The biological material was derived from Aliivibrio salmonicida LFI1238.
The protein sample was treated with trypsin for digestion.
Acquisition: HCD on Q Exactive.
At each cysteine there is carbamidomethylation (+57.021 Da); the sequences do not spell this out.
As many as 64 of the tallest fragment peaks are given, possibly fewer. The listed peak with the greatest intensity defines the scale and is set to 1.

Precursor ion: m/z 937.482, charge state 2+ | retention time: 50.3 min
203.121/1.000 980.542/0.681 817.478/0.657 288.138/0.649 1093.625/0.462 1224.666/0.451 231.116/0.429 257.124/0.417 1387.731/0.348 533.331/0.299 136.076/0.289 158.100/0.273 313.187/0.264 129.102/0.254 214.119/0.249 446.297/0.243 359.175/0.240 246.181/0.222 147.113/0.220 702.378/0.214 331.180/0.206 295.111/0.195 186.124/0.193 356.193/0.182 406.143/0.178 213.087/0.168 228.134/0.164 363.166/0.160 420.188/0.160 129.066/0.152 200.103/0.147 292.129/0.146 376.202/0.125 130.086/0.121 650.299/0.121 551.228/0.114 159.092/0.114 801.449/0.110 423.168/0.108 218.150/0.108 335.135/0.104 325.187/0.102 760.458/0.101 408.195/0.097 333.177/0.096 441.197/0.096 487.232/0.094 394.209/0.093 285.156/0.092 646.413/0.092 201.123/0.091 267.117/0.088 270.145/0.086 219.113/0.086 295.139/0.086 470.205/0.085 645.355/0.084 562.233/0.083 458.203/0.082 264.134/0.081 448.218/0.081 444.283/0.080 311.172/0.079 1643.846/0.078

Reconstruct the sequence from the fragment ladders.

Neutral precursor mass: 1872.949 Da, from m/z 937.482 at charge 2+.

y ladder from the C-terminus, baseline water + proton = 19.018:
y1 147.113: +128.095 = K
y2 246.181: +99.068 = V
y4 446.297: +200.116 = a gap consistent with L/I + S, or T + V
y5 533.331: +87.034 = S
y6 646.413: +113.082 = L/I
y7 760.458: +114.045 = N
y8 817.478: +57.020 = G
y9 980.542: +163.064 = Y
y10 1093.625: +113.083 = L/I
y11 1224.666: +131.041 = M
y12 1387.731: +163.065 = Y
y(n) 1643.846: +256.115 = possibly Q + Q
Last y ion to whole peptide (MH+): 230.11 = a gap consistent with M + V

b ladder, read from the N-terminal end, beginning with a proton (1.007):
b2 231.116: +230.109 = a gap consistent with E + T, or M + V
b3 288.138: +57.022 = G
b4 359.175: +71.037 = A
b5 487.232: +128.057 = Q
b6 650.299: +163.067 = Y

Reading, N- to C-terminus: [gap 230.109]GAQYMLYGNLS[gap 200.116]VK (unresolved stretches are given as masses). L stands for leucine or isoleucine, which have the same mass.

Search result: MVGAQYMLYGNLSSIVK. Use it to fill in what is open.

230.109: MV, 230.109 by calculation
200.116: SI, 200.116 by calculation
The whole peptide comes to 1872.948 Da, against 1872.949 measured.

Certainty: almost certain
Fragment ions:
ion	m/z
internal-GA	129.066
y1-H2O	129.102
y1-NH3	130.086
imm Y	136.076
y1	147.113
internal-AQ	200.103
internal-LS	201.123
a2	203.121
internal-NL	228.134
b2	231.116
y2	246.181
internal-GAQ	257.124
internal-QY-CO	264.134
internal-YM-CO	267.117
internal-GNL	285.156
b3	288.138
internal-QY	292.129
internal-YM	295.111
a4	331.180
internal-YGN	335.135
internal-VGAQ	356.193
b4	359.175
internal-AQY	363.166
internal-YML	408.195
internal-GAQY	420.188
internal-QYM	423.168
y4	446.297
internal-LYGN	448.218
b5-NH3	470.205
b5	487.232
y5	533.331
y6	646.413
b6	650.299
y7	760.458
y8	817.478
y9	980.542
y10	1093.625
y11	1224.666
y12	1387.731
y15	1643.846